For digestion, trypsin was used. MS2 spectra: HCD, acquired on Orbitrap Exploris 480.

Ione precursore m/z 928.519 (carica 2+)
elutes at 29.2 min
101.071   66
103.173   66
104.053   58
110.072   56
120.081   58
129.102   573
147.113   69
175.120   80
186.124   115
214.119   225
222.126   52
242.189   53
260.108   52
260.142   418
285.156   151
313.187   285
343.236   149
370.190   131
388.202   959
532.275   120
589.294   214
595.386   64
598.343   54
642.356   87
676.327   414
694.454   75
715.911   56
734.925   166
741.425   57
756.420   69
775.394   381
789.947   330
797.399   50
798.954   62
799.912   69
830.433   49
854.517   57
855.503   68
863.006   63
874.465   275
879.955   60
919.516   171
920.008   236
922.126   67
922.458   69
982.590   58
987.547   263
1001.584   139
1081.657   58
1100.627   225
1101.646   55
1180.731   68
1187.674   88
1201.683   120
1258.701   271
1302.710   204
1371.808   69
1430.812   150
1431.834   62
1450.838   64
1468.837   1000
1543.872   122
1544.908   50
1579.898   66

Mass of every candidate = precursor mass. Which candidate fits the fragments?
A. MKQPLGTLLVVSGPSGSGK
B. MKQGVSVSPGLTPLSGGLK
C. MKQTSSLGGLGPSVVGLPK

Answer: A (MKQPLGTLLVVSGPSGSGK). Matched b and y ions stand at 22 for A, 7 for B and 7 for C.

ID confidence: 99%
Peak identities: Imm-Q 101.071 | Imm-M 104.053 | y1-H2O 129.102 | y1 147.113 | y2-H2O 186.124 | b2 260.142 | b3-H2O 370.190 | b3 388.202 | y6 532.275 | y7 589.294 | PLGTLL internal 595.386 | b5 598.343 | y8 676.327 | y16(2+) 734.925 | b7 756.420 | y9 775.394 | y17-H2O(2+) 789.947 | y17(2+) 798.954 | y18(2+) 863.006 | y10 874.465 | p-H2O(2+) 919.516 | p-NH3(2+) 920.008 | b9 982.590 | y11 987.547 | b10 1081.657 | y12 1100.627 | b11 1180.731 | y13 1201.683 | y14 1258.701 | y15 1371.808 | y16-H2O 1450.838 | y16 1468.837 | y17-NH3 1579.898
Looks chimeric with: NVVIKDSVFLVNGQPVK, 2+, precursor 928.54. Ions: b2 214.119 | b3 313.187 | y3 343.236 | y6 642.356 | y7 741.425 | y8 854.517 | y9 1001.584 | y12 1302.710 | y13 1430.812